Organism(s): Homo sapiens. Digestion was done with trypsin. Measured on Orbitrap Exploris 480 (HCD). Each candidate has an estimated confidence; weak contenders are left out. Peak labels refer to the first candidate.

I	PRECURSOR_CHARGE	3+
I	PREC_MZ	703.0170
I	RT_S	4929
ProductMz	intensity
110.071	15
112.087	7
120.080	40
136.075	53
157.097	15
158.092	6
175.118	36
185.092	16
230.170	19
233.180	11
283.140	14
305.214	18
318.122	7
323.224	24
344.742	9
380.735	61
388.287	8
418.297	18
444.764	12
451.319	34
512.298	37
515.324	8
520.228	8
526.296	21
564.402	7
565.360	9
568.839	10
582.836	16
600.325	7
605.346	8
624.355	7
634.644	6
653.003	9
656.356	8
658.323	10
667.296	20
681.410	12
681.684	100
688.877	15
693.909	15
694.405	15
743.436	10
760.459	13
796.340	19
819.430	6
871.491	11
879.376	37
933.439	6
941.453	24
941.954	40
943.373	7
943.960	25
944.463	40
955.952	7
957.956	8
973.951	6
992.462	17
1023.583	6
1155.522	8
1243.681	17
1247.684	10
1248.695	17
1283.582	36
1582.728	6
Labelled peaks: 112.087 imm(R-NH3), 120.080 imm(F), 136.075 imm(Y), 158.092 y1-NH3, 175.118 y1, 305.214 intact tag, 318.122 y2-NH3, 323.224 b3^2+, 380.735 b4^2+, 444.764 b5^2+, 515.324 b2-NH3, 520.228 y4, 526.296 b6^2+, 582.836 b7^2+, 656.356 b8^2+, 667.296 y5, 681.684 precursor-CH4SO^3+, 743.436 b4-NH3, 760.459 b4, 796.340 y6, 871.491 b5-NH3, 879.376 y7-CH4SO, 943.373 y7, 957.956 b13-H2O^2+, 992.462 y8-CH4SO, 1155.522 y9-CH4SO, 1283.582 y10-CH4SO, 1582.728 y13-CH4SO
Candidate: [+304.2071]-RALDQYLM[+15.9949]EFNAC[+57.0215]R, probability 99%
Modifications: a TMTpro tag on the N-terminus, oxidation on M8 and carbamidomethylation on C13 | Calculated mass: 2106.0311 Da | Bond coverage: 9 of 13 | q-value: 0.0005 | Protein match: Complement component C8 alpha chain (C8A, P07357) | Location: 485-498 | Order not fixed by the main ion series: R1-L3, N11-C13